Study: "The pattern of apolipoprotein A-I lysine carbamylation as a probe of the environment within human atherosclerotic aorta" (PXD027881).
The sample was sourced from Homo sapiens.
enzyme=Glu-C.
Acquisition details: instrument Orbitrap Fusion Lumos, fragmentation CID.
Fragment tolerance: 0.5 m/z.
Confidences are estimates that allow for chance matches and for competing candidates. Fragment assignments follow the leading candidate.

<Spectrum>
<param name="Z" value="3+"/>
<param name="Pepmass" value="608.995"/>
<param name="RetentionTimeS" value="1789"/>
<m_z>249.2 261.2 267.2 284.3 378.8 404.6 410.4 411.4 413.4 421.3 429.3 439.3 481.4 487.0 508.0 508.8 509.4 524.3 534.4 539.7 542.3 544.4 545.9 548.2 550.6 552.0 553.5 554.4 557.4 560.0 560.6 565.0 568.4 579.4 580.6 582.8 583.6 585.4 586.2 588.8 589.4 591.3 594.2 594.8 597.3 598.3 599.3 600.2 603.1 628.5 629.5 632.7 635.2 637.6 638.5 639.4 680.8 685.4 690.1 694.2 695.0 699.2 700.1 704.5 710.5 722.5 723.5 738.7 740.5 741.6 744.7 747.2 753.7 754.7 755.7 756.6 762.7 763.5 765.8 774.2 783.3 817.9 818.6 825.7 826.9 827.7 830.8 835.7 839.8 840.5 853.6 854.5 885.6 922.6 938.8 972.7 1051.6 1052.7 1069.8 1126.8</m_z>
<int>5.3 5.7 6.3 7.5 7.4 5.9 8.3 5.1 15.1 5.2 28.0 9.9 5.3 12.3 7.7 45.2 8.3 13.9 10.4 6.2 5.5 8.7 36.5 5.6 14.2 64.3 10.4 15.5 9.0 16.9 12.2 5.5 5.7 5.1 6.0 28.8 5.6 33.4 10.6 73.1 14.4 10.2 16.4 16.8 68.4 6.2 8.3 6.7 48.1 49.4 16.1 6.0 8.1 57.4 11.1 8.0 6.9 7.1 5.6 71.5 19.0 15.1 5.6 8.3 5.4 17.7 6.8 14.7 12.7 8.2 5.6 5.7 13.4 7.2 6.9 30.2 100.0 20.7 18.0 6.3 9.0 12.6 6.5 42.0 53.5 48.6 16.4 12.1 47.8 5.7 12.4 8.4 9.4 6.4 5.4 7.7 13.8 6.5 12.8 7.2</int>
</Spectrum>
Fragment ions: y2 +LE = 261.2, y4 +PA = 429.3, y5 +K = 557.4, y6 +A = 628.5, y7 +K = 756.6, y8 +E = 885.6, y9 +S = 972.7, y9++ = 487.0, y11++ +TL = 594.2, y12++ +S = 637.6, y13++ +L = 694.2, y14++ +H = 762.7, y14+++ = 508.8, y15++ +E = 826.9, y15+++ = 552.0, b4 = 439.3, b7 +LST = 740.5, b8 +L = 853.6, b11++ +SEK = 599.3, b12++ +A = 635.2, b13++ +K = 699.2, b15++ +PA = 783.3, b16++ +L = 839.8, b3-H2O = 284.3, b4-H2O = 421.3, b7-H2O = 722.5, b10-H2O = 1051.6, b5-H2O or y10-H2O++ = 534.4, b14-H2O++ or y7-H2O = 738.7, precursor-H2O+++ = 603.1, y6 isotope = 629.5, b7-H2O isotope = 723.5, b8 isotope = 854.5, b10-H2O isotope = 1052.7
Suggested sequence: ATEHLSTLSEKAKPALE, probability 0.99
Modified residues: none
Formula: C79H133N21O28
Intensity explained: 49%
Bond coverage: 14 of 16
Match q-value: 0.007
Protein match: Apolipoprotein A-I (APOA1, P02647)
Organism: Homo sapiens
Cleavage: one end was not made by the enzyme